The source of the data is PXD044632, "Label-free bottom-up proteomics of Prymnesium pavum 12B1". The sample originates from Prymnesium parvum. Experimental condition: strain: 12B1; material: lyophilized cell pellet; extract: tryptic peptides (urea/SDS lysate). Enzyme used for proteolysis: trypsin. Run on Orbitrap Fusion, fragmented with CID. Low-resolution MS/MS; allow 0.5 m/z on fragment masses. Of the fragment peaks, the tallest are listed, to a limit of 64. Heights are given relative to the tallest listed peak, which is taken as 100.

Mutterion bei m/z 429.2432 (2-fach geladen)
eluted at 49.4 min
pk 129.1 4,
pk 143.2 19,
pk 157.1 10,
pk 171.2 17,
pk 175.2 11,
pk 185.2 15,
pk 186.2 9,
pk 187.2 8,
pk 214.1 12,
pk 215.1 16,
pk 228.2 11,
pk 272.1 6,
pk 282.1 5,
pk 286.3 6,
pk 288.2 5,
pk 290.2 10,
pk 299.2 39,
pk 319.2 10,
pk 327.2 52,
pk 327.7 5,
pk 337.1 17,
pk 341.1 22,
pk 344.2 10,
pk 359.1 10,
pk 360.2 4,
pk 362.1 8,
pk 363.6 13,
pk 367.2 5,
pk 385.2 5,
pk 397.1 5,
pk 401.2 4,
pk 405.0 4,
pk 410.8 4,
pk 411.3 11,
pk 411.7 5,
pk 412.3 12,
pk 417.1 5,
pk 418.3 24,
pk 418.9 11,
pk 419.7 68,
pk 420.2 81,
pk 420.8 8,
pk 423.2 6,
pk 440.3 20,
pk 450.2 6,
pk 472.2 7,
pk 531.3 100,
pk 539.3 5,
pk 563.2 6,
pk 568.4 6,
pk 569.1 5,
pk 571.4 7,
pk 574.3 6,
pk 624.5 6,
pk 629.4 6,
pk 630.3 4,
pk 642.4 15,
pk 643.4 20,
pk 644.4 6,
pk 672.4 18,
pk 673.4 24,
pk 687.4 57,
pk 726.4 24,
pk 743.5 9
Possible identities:
  GLGVLQDR - 99%
Molecular formula: C36H64N12O12
Theoretical neutral mass: 856.4767 Da
Precursor error: -5.6 ppm
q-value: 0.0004
Source protein: Receptor ligand binding region domain-containing protein (AB1Y20_016052, A0AB34JYF9)
Location: 2569-2576
Protein's organism: Prymnesium parvum
Observed mass: 856.472 Da
Residues whose order the peaks leave open: G1-L2
Assigned peaks: 531.3 y4, 420.2 prec-18^2+, 687.4 y6, 327.2 b4, 418.3 y3, 440.3 b5, 143.2 a2, 171.2 b2, 412.3 a5, 175.2 y1, 228.2 b3, 157.1 y1-18, 344.2 y6^2+, 290.2 y2, 272.1 y2-18, 568.4 b6, 401.2 y3-17